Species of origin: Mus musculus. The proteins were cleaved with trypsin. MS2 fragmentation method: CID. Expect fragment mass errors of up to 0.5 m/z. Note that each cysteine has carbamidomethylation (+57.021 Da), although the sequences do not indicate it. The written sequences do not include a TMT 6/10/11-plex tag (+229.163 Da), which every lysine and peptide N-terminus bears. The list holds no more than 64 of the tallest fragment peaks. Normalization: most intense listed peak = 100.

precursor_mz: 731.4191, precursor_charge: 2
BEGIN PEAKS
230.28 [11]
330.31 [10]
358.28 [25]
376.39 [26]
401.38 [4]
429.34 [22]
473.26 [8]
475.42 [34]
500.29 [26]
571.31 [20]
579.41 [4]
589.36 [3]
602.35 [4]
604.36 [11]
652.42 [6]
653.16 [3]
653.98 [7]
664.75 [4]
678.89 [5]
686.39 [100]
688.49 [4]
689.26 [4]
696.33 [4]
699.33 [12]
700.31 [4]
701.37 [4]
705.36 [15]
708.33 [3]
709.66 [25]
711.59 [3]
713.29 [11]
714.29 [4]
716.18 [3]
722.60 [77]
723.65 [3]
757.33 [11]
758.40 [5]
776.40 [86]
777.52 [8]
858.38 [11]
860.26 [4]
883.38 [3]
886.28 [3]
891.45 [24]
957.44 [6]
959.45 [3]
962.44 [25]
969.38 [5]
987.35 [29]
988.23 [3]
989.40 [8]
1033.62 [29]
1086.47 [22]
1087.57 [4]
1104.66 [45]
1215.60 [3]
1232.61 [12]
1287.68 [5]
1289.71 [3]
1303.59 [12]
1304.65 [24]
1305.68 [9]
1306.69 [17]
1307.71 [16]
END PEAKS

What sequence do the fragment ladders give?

Precursor (2+) at m/z 731.4191: neutral mass 1460.824 Da.

y ions, from the C-terminus, starting at water plus a proton (19.018):
y1 376.39: +357.37 = K(+229.16)
y2 475.42: +99.03 = V
y3 604.36: +128.94 = E
y4 705.36: +101.00 = T
y5 776.40: +71.04 = A
y6 891.45: +115.05 = D
y7 962.44: +70.99 = A
y8 1033.62: +71.18 = A
y9 1104.66: +71.04 = A
Between the last y ion and the whole peptide (MH+): 357.17 = Q with the terminal +229.16

We read the b series from the N-terminus, starting from a proton (1.007):
b2 429.34: +428.33 = a gap (could be A + Q, after taking off the terminal +229.16, in either order)
b3 500.29: +70.95 = A
b4 571.31: +71.02 = A
b5 686.39: +115.08 = D
b6 757.33: +70.94 = A
b7 858.38: +101.05 = T
b8 987.35: +128.97 = E
b9 1086.47: +99.12 = V
The last b ion falls 357.35 short of MH+ minus water, which corresponds to K(+229.16)

The match is QAAADATEVK (calculated mass 1460.824 Da).

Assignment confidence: 99%
Matched peaks:
a1: 330.31
b1 or y1-H2O: 358.28
y1: 376.39
a2: 401.38
b2: 429.34
y2: 475.42
b3: 500.29
b4: 571.31
y3: 604.36
b5: 686.39
y4-NH3: 688.49
y4: 705.36
prec-H2O(2+): 722.60
b6: 757.33
y5: 776.40
y5 M+1: 777.52
b7: 858.38
y6: 891.45
a8: 959.45
y7: 962.44
b8-H2O: 969.38
b8: 987.35
b8 M+1: 988.23
y8: 1033.62
b9: 1086.47
y9: 1104.66